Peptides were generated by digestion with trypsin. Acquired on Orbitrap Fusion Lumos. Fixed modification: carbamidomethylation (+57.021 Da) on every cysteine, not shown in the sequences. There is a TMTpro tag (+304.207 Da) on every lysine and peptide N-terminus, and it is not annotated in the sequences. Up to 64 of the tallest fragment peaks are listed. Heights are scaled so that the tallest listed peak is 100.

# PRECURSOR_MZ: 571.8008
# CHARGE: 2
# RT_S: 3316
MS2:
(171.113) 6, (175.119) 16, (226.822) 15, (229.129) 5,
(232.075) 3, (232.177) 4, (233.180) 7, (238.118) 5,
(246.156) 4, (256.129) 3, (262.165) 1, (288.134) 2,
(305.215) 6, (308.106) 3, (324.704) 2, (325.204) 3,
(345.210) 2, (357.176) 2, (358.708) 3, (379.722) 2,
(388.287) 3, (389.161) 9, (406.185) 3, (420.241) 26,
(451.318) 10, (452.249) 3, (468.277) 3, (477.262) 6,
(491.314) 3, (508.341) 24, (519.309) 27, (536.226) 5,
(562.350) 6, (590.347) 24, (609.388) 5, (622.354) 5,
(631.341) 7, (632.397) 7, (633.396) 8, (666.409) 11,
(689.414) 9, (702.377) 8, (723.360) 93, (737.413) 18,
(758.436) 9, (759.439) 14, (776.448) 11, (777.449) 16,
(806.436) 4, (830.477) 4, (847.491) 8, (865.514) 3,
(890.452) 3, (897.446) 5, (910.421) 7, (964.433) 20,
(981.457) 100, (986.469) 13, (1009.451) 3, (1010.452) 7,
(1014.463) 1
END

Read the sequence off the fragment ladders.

Since the precursor at m/z 571.8008 has charge 2+, its neutral mass is 1141.587 Da.

y series, C-terminal residue first, counted from water plus a proton (19.018):
y1 175.119: +156.101 = R
y2 246.156: +71.037 = A
y3 406.185: +160.029 = C(+57.02)
y 723.360: +317.175 = a gap, not read here
From the last y ion to the intact peptide (MH+): 419.23 = D with the terminal +304.21

The b series goes from the N-terminus, and its starting value is a proton (1.007):
b1 420.241: +419.234 = D with the terminal +304.21
b2 477.262: +57.021 = G
b3 590.347: +113.085 = L/I
b4 737.413: +147.066 = F
b5 897.446: +160.033 = C(+57.02)
From the last b ion up to MH+ less water: 227.14 = possibly A + R, or L/I + N, or Q + V (order not shown)

The spectrum is assigned to DGLFCAR, calculated mass 1141.587 Da. The mass differences alone cannot distinguish L from I.

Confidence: 99%
Ions assigned: [(175.12, "y1"), (229.13, "y2-NH3"), (246.16, "y2"), (305.22, "tag ion"), (389.16, "y3-NH3"), (406.19, "y3"), (420.24, "b1"), (477.26, "b2"), (536.23, "y4-NH3"), (562.35, "a3"), (590.35, "b3"), (723.36, "y6"), (737.41, "b4"), (897.45, "b5")]